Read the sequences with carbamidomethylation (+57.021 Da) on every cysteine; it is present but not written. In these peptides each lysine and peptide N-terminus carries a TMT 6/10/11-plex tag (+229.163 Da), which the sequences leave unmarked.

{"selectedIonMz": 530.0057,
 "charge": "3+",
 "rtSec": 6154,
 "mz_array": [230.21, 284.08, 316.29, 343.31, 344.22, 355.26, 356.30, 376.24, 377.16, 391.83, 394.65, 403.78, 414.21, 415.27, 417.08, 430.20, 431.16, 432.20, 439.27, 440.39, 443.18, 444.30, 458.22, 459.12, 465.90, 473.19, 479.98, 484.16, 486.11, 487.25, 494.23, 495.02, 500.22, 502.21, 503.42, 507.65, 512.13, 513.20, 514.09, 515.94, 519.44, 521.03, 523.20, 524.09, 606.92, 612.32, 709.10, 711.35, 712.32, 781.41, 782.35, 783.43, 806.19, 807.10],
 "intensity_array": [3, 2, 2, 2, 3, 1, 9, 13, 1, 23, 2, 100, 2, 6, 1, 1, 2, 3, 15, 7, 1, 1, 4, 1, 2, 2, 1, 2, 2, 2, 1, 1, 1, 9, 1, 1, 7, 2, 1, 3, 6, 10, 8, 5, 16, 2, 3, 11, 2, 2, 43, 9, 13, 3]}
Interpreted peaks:
y1	376.24
y2	523.20
y3	709.10
y4	806.19
y4^2+	403.78
y5^2+	439.27
b4	612.32
b5	711.35
b5^2+	356.30
b6	782.35
b6^2+	391.83
b9^2+	606.92
y1 13C	377.16
b5 13C	712.32
b6 13C	783.43
y4 13C	807.10
Suggested sequence: GVLLVAPWFK
Confidence: firm
Elemental formula: C74[13C]8H128N14[15N]2O15; Monoisotopic mass: 1586.9954 Da; Precursor mass error: -0.1 ppm; Bonds covered: 6 of 9; Species: Mus musculus; Observed mass: 1586.995 Da

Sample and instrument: Sample from Mus musculus. Protein digestion was performed with trypsin. The peptide ions were fragmented by CID. Fragment masses are of low resolution, good to about 0.5 m/z.